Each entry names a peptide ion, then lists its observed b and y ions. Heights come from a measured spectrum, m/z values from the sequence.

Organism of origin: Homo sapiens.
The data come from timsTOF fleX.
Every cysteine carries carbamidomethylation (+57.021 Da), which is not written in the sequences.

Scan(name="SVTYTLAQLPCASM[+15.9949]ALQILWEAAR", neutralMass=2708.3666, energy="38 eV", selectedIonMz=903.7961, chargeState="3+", peaks=[(446.236, 22, "y4"), (552.266, 24, "b5"), (632.315, 71, "y5"), (665.350, 47, "b6"), (736.388, 55, "b7"), (745.399, 62, "y6"), (858.483, 42, "y7"), (864.446, 51, "b8"), (866.929, 100, "y15^2"), (923.471, 47, "y16^2"), (977.530, 80, "b9"), (986.542, 63, "y8"), (987.500, 58, "y17^2"), (1023.019, 36, "y18^2"), (1079.561, 45, "y19^2"), (1099.626, 61, "y9"), (1130.085, 47, "y20^2"), (1305.651, 19, "b12"), (1635.798, 37, "y14")])

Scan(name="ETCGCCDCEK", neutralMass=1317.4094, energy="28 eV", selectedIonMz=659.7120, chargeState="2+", peaks=[(391.128, 45, "b3"), (436.186, 11, "y3"), (551.213, 29, "y4"), (608.180, 52, "b5"), (711.244, 58, "y5"), (871.274, 88, "y6"), (928.296, 100, "y7"), (1088.326, 40, "y8")])

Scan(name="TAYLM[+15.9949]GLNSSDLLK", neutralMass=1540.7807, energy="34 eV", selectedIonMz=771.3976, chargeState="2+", peaks=[(336.155, 68, "b3"), (373.281, 93, "y3"), (449.239, 72, "b4"), (575.340, 31, "y5"), (596.275, 30, "b5"), (653.296, 66, "b6"), (662.372, 39, "y6"), (766.380, 82, "b7"), (776.415, 95, "y7"), (880.423, 62, "b8"), (889.499, 53, "y8"), (946.520, 100, "y9"), (967.455, 55, "b9"), (1093.556, 65, "y10"), (1169.514, 51, "b11"), (1206.640, 39, "y11"), (1369.703, 12, "y12")])

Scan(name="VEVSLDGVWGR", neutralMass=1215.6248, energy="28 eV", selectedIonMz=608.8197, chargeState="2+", peaks=[(328.187, 29, "b3"), (415.219, 70, "b4"), (528.303, 47, "b5"), (574.310, 16, "y5"), (643.330, 100, "b6"), (689.337, 51, "y6"), (799.420, 44, "b8"), (802.421, 46, "y7"), (889.453, 60, "y8"), (1117.564, 32, "y10")])

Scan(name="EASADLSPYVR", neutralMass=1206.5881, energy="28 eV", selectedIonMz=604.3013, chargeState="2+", peaks=[(534.303, 93, "y4"), (621.336, 100, "y5"), (734.420, 73, "y6"), (849.446, 48, "y7"), (920.484, 39, "y8"), (1007.516, 100, "y9")])

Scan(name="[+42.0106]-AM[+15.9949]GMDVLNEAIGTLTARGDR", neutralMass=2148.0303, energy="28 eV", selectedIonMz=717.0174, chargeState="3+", peaks=[(473.757, 79, "y9^2"), (530.299, 100, "y10^2"), (565.817, 100, "y11^2"), (889.485, 99, "y8"), (930.453, 40, "b18^2"), (946.506, 42, "y9"), (987.967, 65, "b19^2"), (1059.591, 56, "y10"), (1090.454, 91, "b10"), (1203.538, 42, "b11")])

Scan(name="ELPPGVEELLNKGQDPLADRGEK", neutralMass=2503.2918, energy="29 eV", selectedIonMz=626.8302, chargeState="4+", peaks=[(443.243, 65, "y8^2"), (489.278, 53, "y4"), (604.305, 60, "y5"), (675.342, 73, "y6"), (714.365, 81, "y13^2"), (722.372, 100, "b7"), (885.479, 52, "y8"), (891.971, 96, "y16^2"), (1000.506, 10, "y9"), (1034.537, 66, "y19^2"), (1185.586, 45, "y11")])

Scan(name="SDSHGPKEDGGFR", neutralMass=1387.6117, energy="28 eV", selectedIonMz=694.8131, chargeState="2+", peaks=[(427.157, 69, "b4"), (551.257, 81, "y5"), (680.300, 76, "y6"), (838.369, 100, "b8"), (905.448, 53, "y8"), (962.469, 64, "y9")])

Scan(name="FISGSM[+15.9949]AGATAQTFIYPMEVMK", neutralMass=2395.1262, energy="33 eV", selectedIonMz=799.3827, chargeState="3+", peaks=[(261.160, 57, "b2"), (579.290, 100, "y9^2"), (693.843, 56, "y11^2"), (710.318, 94, "b7"), (734.358, 74, "y6"), (767.339, 10, "b8"), (897.421, 81, "y7"), (939.424, 60, "b10"), (1010.463, 25, "b11"), (1010.505, 62, "y8"), (1157.573, 34, "y9")])

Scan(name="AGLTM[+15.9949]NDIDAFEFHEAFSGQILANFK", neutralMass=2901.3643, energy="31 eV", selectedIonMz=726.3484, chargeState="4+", peaks=[(294.181, 38, "y2"), (408.224, 38, "y3"), (479.261, 38, "y4"), (490.233, 23, "b5"), (562.809, 60, "y10^2"), (592.345, 44, "y5"), (705.429, 100, "y6"), (719.303, 34, "b7"), (889.888, 50, "b16^2"), (890.509, 15, "y8"), (942.968, 46, "y16^2"), (947.414, 13, "b9"), (1006.938, 15, "b18^2"), (1036.000, 15, "y18^2"), (1099.478, 67, "b20^2")])

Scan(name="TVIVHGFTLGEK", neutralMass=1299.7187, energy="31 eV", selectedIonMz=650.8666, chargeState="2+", peaks=[(314.207, 45, "b3"), (333.177, 51, "y3"), (413.276, 34, "b4"), (446.261, 42, "y4"), (547.309, 44, "y5"), (550.335, 100, "b5"), (607.356, 30, "b6"), (694.377, 9, "y6"), (751.398, 44, "y7"), (855.472, 94, "b8"), (888.457, 80, "y8"), (968.556, 26, "b9"), (987.526, 57, "y9"), (1025.578, 20, "b10"), (1100.610, 13, "y10"), (1154.620, 12, "b11")])

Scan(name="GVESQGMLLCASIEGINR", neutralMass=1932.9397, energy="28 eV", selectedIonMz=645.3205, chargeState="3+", peaks=[(402.246, 21, "y3"), (430.235, 25, "y8^2"), (459.267, 46, "y4"), (501.230, 13, "b5"), (510.251, 26, "y9^2"), (558.252, 22, "b6"), (566.793, 46, "y10^2"), (588.310, 100, "y5"), (623.335, 39, "y11^2"), (688.855, 31, "y12^2"), (689.292, 23, "b7"), (701.394, 24, "y6"), (788.426, 39, "y7"), (802.376, 18, "b8"), (824.911, 35, "y15^2"), (859.463, 52, "y8"), (889.432, 22, "y16^2"), (915.460, 34, "b9"), (1019.494, 20, "y9"), (1075.491, 19, "b10"), (1132.578, 21, "y10"), (1146.528, 8, "b11"), (1233.560, 28, "b12"), (1245.662, 15, "y11"), (1645.792, 4, "b16")])